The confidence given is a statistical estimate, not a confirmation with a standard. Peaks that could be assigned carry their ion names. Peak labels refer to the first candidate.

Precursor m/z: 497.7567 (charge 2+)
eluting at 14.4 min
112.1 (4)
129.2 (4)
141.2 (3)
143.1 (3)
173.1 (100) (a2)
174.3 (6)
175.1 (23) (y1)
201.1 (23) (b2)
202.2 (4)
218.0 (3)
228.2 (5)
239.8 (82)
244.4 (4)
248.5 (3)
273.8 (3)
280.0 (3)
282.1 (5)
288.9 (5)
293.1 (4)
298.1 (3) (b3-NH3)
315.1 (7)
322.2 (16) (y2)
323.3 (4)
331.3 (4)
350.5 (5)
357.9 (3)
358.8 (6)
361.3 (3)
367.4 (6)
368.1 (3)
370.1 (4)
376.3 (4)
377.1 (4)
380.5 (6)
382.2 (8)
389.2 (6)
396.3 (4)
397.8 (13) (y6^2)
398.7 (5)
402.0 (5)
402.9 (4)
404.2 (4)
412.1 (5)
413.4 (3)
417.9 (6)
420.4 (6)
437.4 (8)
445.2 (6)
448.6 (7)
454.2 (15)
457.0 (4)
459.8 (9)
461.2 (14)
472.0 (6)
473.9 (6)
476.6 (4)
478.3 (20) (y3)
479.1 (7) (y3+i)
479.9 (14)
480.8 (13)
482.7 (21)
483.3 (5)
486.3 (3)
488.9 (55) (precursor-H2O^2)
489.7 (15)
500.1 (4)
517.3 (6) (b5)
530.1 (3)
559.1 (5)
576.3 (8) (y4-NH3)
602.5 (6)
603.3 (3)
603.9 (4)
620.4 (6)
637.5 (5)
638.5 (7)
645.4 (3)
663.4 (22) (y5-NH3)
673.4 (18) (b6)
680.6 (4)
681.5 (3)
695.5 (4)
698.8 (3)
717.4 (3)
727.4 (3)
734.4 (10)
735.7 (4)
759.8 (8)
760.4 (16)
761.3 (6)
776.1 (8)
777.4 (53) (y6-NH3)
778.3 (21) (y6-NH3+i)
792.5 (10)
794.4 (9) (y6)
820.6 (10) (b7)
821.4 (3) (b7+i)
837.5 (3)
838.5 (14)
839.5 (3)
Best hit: SLNSDRFR
Assignment confidence: 99%
PTMs: none
Theoretical neutral mass: 993.4992 Da
Precursor mass error: -0.3 ppm
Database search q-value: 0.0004
Protein match: dTDP-4-dehydrorhamnose reductase (TK0001_1611, A0A2N9ALN2)
Taxon: Methylorubrum extorquens
Measured neutral mass: 993.499 Da
Order not fixed by the main ion series: S1-L2, N3-D5

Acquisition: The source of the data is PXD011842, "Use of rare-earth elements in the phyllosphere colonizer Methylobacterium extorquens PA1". The sample is from Methylorubrum extorquens PA1. Proteolytic enzyme: trypsin. Acquisition details: instrument Orbitrap Fusion, fragmentation HCD. Low-resolution MS/MS; allow 0.5 m/z on fragment masses.